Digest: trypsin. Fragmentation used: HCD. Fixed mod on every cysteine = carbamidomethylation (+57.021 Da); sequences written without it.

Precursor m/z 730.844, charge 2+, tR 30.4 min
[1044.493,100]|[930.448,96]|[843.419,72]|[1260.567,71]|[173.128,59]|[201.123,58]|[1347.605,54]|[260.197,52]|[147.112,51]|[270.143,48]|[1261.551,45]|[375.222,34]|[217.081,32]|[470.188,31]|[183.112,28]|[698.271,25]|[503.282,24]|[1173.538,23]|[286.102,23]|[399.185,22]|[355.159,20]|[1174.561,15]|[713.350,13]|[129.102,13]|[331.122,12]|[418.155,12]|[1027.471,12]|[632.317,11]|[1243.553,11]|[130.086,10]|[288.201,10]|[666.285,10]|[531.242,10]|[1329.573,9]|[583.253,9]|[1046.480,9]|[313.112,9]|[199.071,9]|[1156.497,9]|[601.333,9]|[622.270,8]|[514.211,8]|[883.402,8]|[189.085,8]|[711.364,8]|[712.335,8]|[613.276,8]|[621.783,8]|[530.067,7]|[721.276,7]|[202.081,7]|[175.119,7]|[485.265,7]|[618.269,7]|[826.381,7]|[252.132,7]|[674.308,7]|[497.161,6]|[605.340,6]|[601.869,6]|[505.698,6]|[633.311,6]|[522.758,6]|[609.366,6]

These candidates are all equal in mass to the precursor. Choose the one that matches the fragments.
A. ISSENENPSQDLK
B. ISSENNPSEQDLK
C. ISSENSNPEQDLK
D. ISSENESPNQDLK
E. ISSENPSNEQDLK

C = ISSENSNPEQDLK.

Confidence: very high
Annotated peaks:
m/z 1044.493: y(9)
m/z 930.448: y(8)
m/z 843.419: y(7)
m/z 1260.567: y(11)
m/z 173.128: a(2)
m/z 201.123: b(2)
m/z 1347.605: y(12)
m/z 260.197: y(2)
m/z 147.112: y(1)
m/z 270.143: b(3)-H2O
m/z 375.222: y(3)
m/z 217.081: int. SE
m/z 470.188: int. PEQD
m/z 183.112: b(2)-H2O
m/z 503.282: y(4)
m/z 1173.538: y(10)
m/z 399.185: b(4)-H2O
m/z 355.159: int. PEQ
m/z 129.102: y(1)-H2O
m/z 331.122: int. SEN
m/z 418.155: int. SSEN
m/z 1027.471: y(9)-NH3
m/z 632.317: y(5)
m/z 1243.553: y(11)-NH3
m/z 130.086: y(1)-NH3
m/z 531.242: b(5)
m/z 1329.573: y(12)-H2O
m/z 313.112: int. SEN-H2O
m/z 199.071: int. SE-H2O
m/z 1156.497: y(10)-NH3
m/z 622.270: y(11)-NH3^2
m/z 514.211: b(5)-NH3
m/z 189.085: int. SE-CO
m/z 711.364: y(6)-H2O
m/z 621.783: y(11)-H2O^2
m/z 202.081: int. NS
m/z 485.265: y(4)-H2O
m/z 618.269: b(6)
m/z 826.381: y(7)-NH3
m/z 674.308: y(12)^2
m/z 522.758: y(9)^2